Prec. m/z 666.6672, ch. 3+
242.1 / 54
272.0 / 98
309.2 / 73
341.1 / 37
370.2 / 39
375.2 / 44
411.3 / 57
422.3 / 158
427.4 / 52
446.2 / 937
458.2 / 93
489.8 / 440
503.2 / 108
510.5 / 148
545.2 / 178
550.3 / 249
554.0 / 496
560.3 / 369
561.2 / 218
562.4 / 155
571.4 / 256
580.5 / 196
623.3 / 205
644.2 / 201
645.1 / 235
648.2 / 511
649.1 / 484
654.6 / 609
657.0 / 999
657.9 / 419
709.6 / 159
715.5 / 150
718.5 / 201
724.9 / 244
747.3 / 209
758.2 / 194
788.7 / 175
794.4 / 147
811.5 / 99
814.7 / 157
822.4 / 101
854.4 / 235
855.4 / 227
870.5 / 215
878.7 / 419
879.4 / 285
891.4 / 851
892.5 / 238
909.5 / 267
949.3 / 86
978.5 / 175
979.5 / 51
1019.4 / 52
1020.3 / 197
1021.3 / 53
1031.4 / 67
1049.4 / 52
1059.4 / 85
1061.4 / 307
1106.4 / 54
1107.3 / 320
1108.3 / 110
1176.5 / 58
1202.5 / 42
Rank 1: GK(+4.03)EDEGEEAASPMLQIQR(+6.02), 0.99
Mods: a SILAC label on K2 and a heavy SILAC label on R18 | Calculated monoisotopic mass: 1996.9769 Da | Mass error: +1.4 ppm | Explained intensity: 41% | Observed mass: 1996.980 Da | Stretches of unproven order: G1-E5, G6-E7, E8-A9, M13-L14
Annotated peaks: 309.2 is y2, 375.2 is b7++, 422.3 is y3, 446.2 is y7++, 489.8 is y8++, 510.5 is b10++, 545.2 is b5-H2O or b11-H2O++, 550.3 is y4, 554.0 is b11++, 718.5 is y13++, 724.9 is b14++, 788.7 is b15++, 794.4 is y6, 891.4 is y7, 892.5 is y7 isotope, 909.5 is b17++, 949.3 is b9, 978.5 is y8, 979.5 is y8 isotope, 1020.3 is b10, 1021.3 is b10 isotope, 1031.4 is y9-H2O, 1049.4 is y9, 1107.3 is b11, 1108.3 is b11 isotope

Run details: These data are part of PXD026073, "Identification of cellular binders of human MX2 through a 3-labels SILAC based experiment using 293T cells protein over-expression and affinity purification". The sample was taken from Homo sapiens. Recorded for this sample: strain: 293T; material: cell lysate; extract: streptavidin affinity purification. The digesting enzyme was trypsin. Acquisition instrument: LTQ Orbitrap Velos. Fragments were measured at unit resolution, so match them within 0.5 m/z.